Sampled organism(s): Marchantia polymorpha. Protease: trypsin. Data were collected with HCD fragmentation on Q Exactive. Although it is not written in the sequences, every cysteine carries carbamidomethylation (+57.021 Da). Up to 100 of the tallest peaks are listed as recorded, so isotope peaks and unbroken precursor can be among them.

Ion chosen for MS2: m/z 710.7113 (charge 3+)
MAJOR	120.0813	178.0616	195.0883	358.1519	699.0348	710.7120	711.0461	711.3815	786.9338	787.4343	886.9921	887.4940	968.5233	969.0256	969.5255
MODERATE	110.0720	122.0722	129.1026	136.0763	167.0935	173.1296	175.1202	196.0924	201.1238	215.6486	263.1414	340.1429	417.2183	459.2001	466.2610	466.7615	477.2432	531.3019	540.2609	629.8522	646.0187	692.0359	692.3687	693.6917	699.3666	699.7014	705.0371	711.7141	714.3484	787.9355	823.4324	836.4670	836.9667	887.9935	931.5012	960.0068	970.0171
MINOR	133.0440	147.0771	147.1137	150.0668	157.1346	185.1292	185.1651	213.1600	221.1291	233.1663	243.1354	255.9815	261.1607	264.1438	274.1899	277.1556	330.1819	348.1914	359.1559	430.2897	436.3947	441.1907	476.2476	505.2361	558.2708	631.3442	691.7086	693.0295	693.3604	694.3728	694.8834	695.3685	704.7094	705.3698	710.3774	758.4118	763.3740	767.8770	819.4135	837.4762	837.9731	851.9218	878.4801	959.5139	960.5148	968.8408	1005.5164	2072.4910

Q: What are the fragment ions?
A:
imm(H)	110.0720
imm(C(cam))	133.0440
imm(Y)	136.0763
a2	167.0935
int TV-CO	173.1296
y1	175.1202
int IV-CO	185.1651
b2	195.0883
b2 13C	196.0924
int TV	201.1238
int IV	213.1600
y3^2	215.6486
int EI	243.1354
y2	274.1899
b3-H2O	340.1429
b3	358.1519
b3 13C	359.1559
y3	430.2897
b4-H2O	441.1907
b4	459.2001
y7^2	466.2610
y7^2 13C	466.7615
b5-H2O	540.2609
b5	558.2708
y10^2	629.8522
y16^3	646.0187
y17^3	691.7086
y11^2	694.3728
precursor-H2O^3	704.7094
precursor-NH3^3	705.0371
precursor-NH3^3 13C	705.3698
precursor^3	710.7120
precursor^3 13C	711.0461
precursor^3 13C2	711.3815
precursor^3 13C3	711.7141
y13^2	786.9338
y13^2 13C	787.4343
y13^2 13C2	787.9355
y14^2	836.4670
y14^2 13C	836.9667
y15-NH3^2	878.4801
y15^2	886.9921
y15^2 13C	887.4940
y15^2 13C2	887.9935
y16-H2O^2	959.5139
y16-NH3^2	960.0068
y16-NH3^2 13C	960.5148
y16^2	968.5233
y16^2 13C	969.0256
y16^2 13C2	969.5255

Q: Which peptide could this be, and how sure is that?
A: GHYTVGKEIVDLCLDRVR
ID confidence: very strong